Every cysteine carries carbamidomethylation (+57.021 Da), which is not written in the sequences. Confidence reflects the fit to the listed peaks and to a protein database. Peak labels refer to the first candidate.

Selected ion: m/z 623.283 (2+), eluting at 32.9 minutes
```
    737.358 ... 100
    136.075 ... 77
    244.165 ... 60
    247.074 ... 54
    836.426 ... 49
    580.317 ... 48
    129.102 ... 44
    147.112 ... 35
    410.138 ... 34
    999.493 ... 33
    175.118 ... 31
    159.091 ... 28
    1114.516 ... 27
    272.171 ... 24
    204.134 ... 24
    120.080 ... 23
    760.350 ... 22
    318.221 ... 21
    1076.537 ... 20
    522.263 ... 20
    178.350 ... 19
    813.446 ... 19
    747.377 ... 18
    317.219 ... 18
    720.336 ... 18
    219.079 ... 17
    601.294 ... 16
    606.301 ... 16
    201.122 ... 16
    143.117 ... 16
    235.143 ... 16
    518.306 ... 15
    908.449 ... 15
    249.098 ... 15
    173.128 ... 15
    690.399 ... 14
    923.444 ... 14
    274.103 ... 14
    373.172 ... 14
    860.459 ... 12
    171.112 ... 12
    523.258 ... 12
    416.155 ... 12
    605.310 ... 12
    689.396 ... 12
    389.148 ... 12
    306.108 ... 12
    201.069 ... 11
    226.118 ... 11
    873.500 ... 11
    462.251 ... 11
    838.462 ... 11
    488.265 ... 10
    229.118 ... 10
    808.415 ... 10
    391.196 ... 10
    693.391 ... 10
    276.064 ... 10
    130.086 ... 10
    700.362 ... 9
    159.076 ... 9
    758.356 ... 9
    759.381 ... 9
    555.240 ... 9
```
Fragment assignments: y1 at 175.118 | y4 at 522.263 | y6 at 737.358 | y7 at 836.426 | y8 at 999.493 | y9 at 1114.516 | b2 at 247.074 | b3 at 410.138 | y5-18 at 605.310 | y6-17 at 720.336 | a2 at 219.079 | imm. F at 120.080 | imm. Y at 136.075
Call: MDYVNTAFER [99%]
Chemical formula: C54H80N14O18S
Theoretical neutral mass: 1244.5496 Da
Bond coverage: 6 of 9
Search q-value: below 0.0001
Protein: Cinnamyl alcohol dehydrogenase 5 (CAD5, O49482)
Order not fixed by the main ion series: N5-T6, A7-E9

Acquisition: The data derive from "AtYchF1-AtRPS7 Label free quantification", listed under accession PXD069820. The material is from Arabidopsis thaliana. Sample details: material: whole seedlings; time: 11 days old. Protease used: trypsin. Mass spectrometer: Orbitrap Fusion Lumos. Fragmentation method: HCD.